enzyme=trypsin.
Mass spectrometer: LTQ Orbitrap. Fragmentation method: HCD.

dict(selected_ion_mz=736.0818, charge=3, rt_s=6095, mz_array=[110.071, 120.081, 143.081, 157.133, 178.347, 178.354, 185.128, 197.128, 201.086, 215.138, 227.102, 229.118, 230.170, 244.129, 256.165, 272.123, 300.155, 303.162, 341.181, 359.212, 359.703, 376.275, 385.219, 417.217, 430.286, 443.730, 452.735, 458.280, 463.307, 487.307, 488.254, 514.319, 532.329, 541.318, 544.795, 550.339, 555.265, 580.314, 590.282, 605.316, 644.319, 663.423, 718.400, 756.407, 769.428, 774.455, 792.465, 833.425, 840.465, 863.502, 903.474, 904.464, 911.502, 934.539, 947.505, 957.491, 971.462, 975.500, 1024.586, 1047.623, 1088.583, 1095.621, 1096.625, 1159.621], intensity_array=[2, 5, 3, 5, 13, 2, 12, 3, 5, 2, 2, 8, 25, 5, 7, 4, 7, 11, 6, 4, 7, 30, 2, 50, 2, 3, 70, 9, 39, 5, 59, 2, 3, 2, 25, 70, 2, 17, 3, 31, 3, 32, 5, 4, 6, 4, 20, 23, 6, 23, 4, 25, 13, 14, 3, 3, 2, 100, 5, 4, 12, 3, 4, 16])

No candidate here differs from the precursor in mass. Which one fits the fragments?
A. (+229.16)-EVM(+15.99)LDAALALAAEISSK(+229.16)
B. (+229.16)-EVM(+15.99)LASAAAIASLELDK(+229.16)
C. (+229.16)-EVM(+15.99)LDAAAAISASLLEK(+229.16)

A, that is, (+229.16)-EVM(+15.99)LDAALALAAEISSK(+229.16). Matched b and y ions per candidate: 17 for A, 6 for B and 8 for C.

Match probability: 0.99
Fragment annotation: internal-AA = 143.081, internal-AL-CO = 157.133, internal-AL = 185.128, internal-AE = 201.086, internal-LD = 229.118, cleaved tag = 230.170, internal-AAL = 256.165, internal-AAE = 272.123, internal-LDA = 300.155, b1 = 359.212, y1 = 376.275, a2 = 430.286, b2 = 458.280, y2 = 463.307, y3-H2O = 532.329, b3-CH4SO = 541.318, y3 = 550.339, b3 = 605.316, y4 = 663.423, b4 = 718.400, b5-CH4SO = 769.428, y5-H2O = 774.455, y5 = 792.465, b5 = 833.425, b6-CH4SO = 840.465, y6 = 863.502, b6 = 904.464, b7-CH4SO = 911.502, y7 = 934.539, a7 = 947.505, b7-H2O = 957.491, b7 = 975.500, b8-CH4SO = 1024.586, y8 = 1047.623, b8 = 1088.583, b9-CH4SO = 1095.621, b9-CH4SO iso1 = 1096.625, b9 = 1159.621